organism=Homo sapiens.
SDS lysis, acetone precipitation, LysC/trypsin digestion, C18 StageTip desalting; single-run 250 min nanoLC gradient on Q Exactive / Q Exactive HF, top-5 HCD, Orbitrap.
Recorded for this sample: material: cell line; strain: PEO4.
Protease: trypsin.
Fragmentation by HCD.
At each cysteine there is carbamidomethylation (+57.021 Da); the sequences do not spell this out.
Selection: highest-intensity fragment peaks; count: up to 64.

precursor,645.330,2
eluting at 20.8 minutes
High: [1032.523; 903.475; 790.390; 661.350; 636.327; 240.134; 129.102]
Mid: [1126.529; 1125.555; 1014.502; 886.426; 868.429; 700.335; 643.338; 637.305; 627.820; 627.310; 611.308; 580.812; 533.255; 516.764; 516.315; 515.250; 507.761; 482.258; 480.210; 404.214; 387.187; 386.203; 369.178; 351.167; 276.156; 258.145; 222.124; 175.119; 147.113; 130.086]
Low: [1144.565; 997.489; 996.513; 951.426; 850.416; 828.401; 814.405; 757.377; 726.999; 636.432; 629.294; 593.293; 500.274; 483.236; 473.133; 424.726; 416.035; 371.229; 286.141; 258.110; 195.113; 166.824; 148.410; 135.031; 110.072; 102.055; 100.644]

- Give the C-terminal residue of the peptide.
  Lysine (K).

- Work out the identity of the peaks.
  y1 +K (147.113), y2 +E (276.156), y3 +Q (404.214), y4 +E (533.255), y5 +K (661.350), y6 +E (790.390), y7 +L (903.475), y8 +E (1032.523), y8++ (516.764), y9++ +K (580.812), b2 +EK (258.145), b3 +E (387.187), b4 +L (500.274), b8 (1014.502), b8++ (507.761), y1-H2O (129.102), y1-NH3 (130.086), y3-H2O (386.203), y4-H2O (515.250), y5-H2O (643.338), b2-H2O (240.134), b3-H2O (369.178), b4-H2O (482.258), b5-H2O (611.308), b8-NH3 (997.489), b9-NH3 (1126.529), a1 (102.055), precursor-H2O++ (636.327), EQ internal (258.110), KEL internal (371.229)

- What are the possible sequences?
  EKELEKEQEK
Posterior probability: 0.99

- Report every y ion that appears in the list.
  y1, y2, y3, y4, y5, y6, y7, y8 and y9.

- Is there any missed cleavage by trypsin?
  2 altogether: after K2 and K6.

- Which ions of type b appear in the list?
  b2, b3, b4 and b8.